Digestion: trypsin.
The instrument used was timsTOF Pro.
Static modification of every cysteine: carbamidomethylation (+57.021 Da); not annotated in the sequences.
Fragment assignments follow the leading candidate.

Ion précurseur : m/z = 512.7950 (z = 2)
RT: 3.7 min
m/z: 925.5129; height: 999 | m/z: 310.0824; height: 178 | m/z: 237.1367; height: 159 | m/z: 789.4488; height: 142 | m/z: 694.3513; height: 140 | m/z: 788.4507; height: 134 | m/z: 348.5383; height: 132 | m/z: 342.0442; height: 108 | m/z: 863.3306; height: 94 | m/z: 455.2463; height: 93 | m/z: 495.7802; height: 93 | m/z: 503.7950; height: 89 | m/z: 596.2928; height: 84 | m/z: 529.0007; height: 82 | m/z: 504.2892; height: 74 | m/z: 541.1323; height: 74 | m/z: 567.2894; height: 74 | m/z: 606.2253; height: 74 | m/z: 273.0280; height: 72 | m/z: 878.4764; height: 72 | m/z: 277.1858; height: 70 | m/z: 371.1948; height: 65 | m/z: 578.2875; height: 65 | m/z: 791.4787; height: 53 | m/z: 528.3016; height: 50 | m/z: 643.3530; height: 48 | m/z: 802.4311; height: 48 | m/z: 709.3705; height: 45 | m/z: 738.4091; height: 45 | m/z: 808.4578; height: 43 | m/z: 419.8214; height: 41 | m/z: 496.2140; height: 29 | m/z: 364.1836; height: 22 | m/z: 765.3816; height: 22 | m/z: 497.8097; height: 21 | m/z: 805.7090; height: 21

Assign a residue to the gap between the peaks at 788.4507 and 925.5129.
That is a gap of 137.0622, so it matches histidine (H) (residue mass 137.0589).

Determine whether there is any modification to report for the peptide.
No, nothing to report.

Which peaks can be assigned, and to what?
788.4507 -> y7, 925.5129 -> y8, 237.1367 -> b2, 694.3513 -> b6, 878.4764 -> b8, 528.3016 -> y5-NH3, 503.7950 -> p-H2O++, 504.2892 -> p-NH3++, 496.2140 -> internal HDKD

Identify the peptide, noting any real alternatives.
{"VHDKDVIAK": "95%"}

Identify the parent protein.
Hypothetical sulfate ABC transporter, sulfate-binding protein (BruAb1_1330, Q57CH1), residues 285 to 293.